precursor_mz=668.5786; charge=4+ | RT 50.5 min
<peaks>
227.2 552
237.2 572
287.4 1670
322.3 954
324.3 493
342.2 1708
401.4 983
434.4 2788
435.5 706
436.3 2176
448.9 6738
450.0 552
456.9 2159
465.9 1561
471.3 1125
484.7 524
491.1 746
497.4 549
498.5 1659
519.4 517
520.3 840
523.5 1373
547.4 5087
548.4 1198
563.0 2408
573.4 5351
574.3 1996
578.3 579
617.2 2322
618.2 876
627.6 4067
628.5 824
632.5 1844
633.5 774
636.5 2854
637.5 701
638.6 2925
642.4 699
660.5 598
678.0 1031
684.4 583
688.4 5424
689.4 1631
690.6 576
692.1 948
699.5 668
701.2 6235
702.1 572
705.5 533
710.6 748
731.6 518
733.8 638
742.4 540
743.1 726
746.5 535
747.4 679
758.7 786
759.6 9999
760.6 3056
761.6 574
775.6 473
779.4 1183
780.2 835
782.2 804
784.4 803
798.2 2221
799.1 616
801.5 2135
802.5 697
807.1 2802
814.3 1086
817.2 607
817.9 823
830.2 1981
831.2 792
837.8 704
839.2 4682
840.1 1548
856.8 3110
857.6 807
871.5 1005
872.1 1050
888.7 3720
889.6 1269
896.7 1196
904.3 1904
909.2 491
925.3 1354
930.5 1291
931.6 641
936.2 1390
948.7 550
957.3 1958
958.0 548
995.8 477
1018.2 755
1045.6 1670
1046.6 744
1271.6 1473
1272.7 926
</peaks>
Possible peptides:
* (itraq8)-ELLVHVEEM(ox)PEDELDHNFR (near certain, 99%)
Modifications: an iTRAQ 8-plex tag on the N-terminus and oxidation on M9
Chemical formula: C109[13C]7H179N30[15N]O39S
Theoretical neutral mass: 2670.2902 Da
Precursor error: -1.8 ppm
Intensity explained: 66%
Cleavages seen: 16 of 18
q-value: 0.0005
Protein match: RCG28487 (Gbp7, A6HW64)
Residues: 244-262
Identified fragments: 322.3 y2 | 436.3 y3 | 573.4 y4 | 287.4 y4^2+ | 688.4 y5 | 801.5 y6 | 401.4 y6^2+ | 930.5 y7 | 465.9 y7^2+ | 1045.6 y8 | 523.5 y8^2+ | 1271.6 y10 | 636.5 y10^2+ | 839.2 y13^2+ | 888.7 y14^2+ | 957.3 y15^2+ | 638.6 y15^3+ | 434.4 b1 | 547.4 b2 | 660.5 b3 | 759.6 b4 | 896.7 b5 | 448.9 b5^2+ | 995.8 b6 | 498.5 b6^2+ | 563.0 b7^2+ | 627.6 b8^2+ | 701.2 b9^2+ | 814.3 b11^2+ | 871.5 b12^2+ | 936.2 b13^2+ | 692.1 b9-18^2+ | 519.4 a2 | 632.5 a3 | 731.6 a4 | 784.4 b17^3+ or y6-17 | 435.5 b1 isotope | 548.4 b2 isotope | 574.3 y4 isotope | 689.4 y5 isotope | 760.6 b4 isotope | 802.5 y6 isotope | 931.6 y7 isotope | 1046.6 y8 isotope | 1272.7 y10 isotope

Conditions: Taxonomy: Rattus rattus. The sample: material: INS-1E insulinoma cells; strain: INS-1E. Digest: trypsin. Measured on LTQ Orbitrap Velos (CID). Fragments were measured at unit resolution, so match them within 0.5 m/z.